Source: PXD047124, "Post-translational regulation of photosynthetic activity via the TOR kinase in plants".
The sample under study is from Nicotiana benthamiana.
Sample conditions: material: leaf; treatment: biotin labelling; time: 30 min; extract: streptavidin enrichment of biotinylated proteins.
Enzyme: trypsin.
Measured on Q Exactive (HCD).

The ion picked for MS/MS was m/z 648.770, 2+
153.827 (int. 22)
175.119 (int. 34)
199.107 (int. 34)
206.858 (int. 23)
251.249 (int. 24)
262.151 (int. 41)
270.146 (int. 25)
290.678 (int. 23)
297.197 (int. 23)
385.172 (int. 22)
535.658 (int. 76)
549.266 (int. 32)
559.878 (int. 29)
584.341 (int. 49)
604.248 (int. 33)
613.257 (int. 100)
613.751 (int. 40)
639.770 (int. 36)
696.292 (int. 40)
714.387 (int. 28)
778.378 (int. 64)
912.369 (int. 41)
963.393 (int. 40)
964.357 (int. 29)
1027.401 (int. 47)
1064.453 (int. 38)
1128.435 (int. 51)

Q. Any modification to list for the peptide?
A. Yes. What should be reported: oxidation on M7.

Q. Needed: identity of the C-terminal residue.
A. R, arginine.

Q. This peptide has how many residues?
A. 12 residues.

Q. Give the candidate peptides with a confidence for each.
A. APTDTDM[Oxidation]SAESR
P(correct): 0.99

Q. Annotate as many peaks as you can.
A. 175.119 [y1] | 262.151 [y2] | 549.266 [y5] | 696.292 [y6] | 912.369 [y8] | 1027.401 [y9] | 1128.435 [y10] | 613.257 [y11²⁺] | 270.146 [b3] | 385.172 [b4] | 1064.453 [y10-CH4SO] | 604.248 [y11-H2O²⁺] | 639.770 [prec-H2O²⁺] | 199.107 [int(PT)]

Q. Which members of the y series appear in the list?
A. y1, y2, y5, y6, y8, y9, y10 and y11.

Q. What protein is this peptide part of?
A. Lipoxygenase (LOC104222087, A0A1U7W2Y4, Nicotiana sylvestris), residues 294 to 305 (not unique: other genes encoding it, 1).

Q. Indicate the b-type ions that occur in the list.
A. b3 and b4.